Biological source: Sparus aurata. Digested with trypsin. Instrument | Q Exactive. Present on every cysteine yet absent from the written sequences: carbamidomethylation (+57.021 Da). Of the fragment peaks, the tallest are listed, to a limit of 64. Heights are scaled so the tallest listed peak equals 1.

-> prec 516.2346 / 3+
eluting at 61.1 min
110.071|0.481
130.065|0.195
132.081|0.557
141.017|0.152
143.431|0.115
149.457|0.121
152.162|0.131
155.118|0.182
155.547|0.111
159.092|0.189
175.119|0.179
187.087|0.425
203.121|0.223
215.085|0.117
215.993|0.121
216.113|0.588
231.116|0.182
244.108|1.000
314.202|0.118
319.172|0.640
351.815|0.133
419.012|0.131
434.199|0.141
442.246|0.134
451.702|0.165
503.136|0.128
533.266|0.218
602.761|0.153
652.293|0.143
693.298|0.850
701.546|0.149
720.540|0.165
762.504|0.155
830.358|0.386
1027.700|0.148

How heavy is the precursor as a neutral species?
The neutral mass is 1545.682 Da, from (m/z − 1.00728) × 3.

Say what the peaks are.
y(1) +R	175.12
y(3) +SG	319.17
y(4) +D	434.20
y(5) +V	533.27
y(6) +C	693.30
y(7) +H	830.36
y(11)^2+	602.76
y(12)^2+ +V	652.29
b(2) +GW	244.11
a(2)	216.11
int VM-CO	203.12
int VM	231.12
immonium H	110.07
immonium W	159.09

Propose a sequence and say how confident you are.
GWVMTAAHCVDSGR [near certain]